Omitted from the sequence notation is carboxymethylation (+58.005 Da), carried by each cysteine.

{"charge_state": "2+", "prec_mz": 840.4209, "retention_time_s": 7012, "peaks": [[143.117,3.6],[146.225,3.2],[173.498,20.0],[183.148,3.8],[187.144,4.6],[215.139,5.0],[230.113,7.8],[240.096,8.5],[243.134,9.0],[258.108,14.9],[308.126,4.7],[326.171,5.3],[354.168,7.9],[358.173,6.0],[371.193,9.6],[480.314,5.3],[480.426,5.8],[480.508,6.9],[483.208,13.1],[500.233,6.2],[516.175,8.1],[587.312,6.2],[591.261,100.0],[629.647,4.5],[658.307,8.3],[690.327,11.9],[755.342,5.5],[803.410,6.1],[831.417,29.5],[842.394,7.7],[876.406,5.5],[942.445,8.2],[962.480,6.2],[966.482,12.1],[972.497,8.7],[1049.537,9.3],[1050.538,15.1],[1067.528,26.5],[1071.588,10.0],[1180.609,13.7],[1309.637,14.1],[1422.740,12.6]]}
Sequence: QEIEITYLVPWCK (prob. 99%)
Elemental formula: C78H118N16O23S; Theoretical neutral mass: 1678.8276 Da; Error: -0.2 ppm; Cleavages seen: 9 of 12; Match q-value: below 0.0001; Residues the ladder does not order: Q1-E2, P10-W11, C12-K13
What each peak is:
y4: 591.261
precursor-H2O^2+: 831.417
y8: 1067.528
b2: 258.108
y10: 1309.637
y9: 1180.609
b4-NH3: 483.208
y11: 1422.740
y7: 966.482
y5: 690.327
b9-H2O: 1071.588
b3: 371.193
int(EI): 243.134
b8-H2O: 972.497
b2-H2O: 240.096
b3-NH3: 354.168
a2: 230.113
b4: 500.233
y6: 803.410
int(IT): 215.139
y2: 308.126
int(IT-CO): 187.144

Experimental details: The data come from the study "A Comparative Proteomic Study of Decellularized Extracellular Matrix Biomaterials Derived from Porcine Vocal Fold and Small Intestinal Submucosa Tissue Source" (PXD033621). Biological source: Sus scrofa. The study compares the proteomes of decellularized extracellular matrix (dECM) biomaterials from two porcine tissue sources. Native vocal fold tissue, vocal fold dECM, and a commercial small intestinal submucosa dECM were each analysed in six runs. Conditions of this sample: material: vocal fold; treatment: native (not decellularized). Protease for the digest: trypsin. MS instrument: Orbitrap Fusion.